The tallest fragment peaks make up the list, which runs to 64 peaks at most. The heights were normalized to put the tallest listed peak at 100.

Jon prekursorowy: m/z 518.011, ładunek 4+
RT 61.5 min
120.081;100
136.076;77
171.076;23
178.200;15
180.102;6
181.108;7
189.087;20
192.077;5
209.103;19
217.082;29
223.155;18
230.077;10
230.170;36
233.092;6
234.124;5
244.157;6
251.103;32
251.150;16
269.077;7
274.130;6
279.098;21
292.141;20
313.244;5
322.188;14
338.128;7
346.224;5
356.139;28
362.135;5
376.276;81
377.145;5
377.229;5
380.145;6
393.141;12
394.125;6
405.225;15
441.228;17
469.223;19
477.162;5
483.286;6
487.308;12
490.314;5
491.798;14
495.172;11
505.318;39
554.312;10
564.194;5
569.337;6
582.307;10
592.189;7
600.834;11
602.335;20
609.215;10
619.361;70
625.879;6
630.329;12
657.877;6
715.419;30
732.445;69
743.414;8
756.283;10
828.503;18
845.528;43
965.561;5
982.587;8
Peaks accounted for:
- 120.081: imm(F)
- 136.076: imm(Y)
- 181.108: internal-AH-CO
- 189.087: a2+
- 209.103: internal-AH
- 217.082: b2+
- 223.155: internal-HL-CO
- 230.077: internal-DN
- 230.170: whole tag
- 244.157: y2-H2O++
- 251.103: internal-DY-CO
- 251.150: internal-HL
- 279.098: internal-DY
- 322.188: internal-AHL
- 356.139: internal-M(+15.99)AH
- 362.135: b3-H2O+
- 376.276: y1+
- 377.145: internal-DNF
- 380.145: b3+
- 393.141: internal-YDN
- 394.125: internal-DYD
- 469.223: internal-LM(+15.99)AH
- 477.162: b4-H2O+
- 483.286: y6-NH3++
- 487.308: y2-H2O+
- 491.798: y6++
- 495.172: b4+
- 505.318: y2+
- 592.189: b5-NH3+
- 600.834: y8++
- 602.335: y3-NH3+
- 609.215: b5+
- 619.361: y3+
- 715.419: y4-NH3+
- 732.445: y4+
- 756.283: b6+
- 828.503: y5-NH3+
- 845.528: y5+
- 965.561: y6-NH3+
- 982.587: y6+
Call: TDYDNFLM(+15.99)AHLINEK(+229.16) (confidence 99%)
Mods: oxidation on M8 and a TMT 6/10/11-plex tag on K15 | Molecular formula: C89[13C]4H142N21[15N]O29S | Calculated mass: 2068.0138 Da | Matched intensity: 82% | Bonds covered: 12 of 14 | Precursor neutral mass: 2068.015 Da | Order not shown by the fragments: T1-D2, M8-A9

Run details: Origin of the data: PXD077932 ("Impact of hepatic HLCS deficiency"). The sample under study is from Mus musculus. The sample: run type: fraction series; material: liver; genotype: Hlcs floxed; time: 24 h fasted; tmt mix: eGFP-injected control and iCre-injected Hlcs liver knockout; fraction: 16. Cleaved with trypsin. Acquisition details: instrument Orbitrap Fusion Lumos, fragmentation HCD.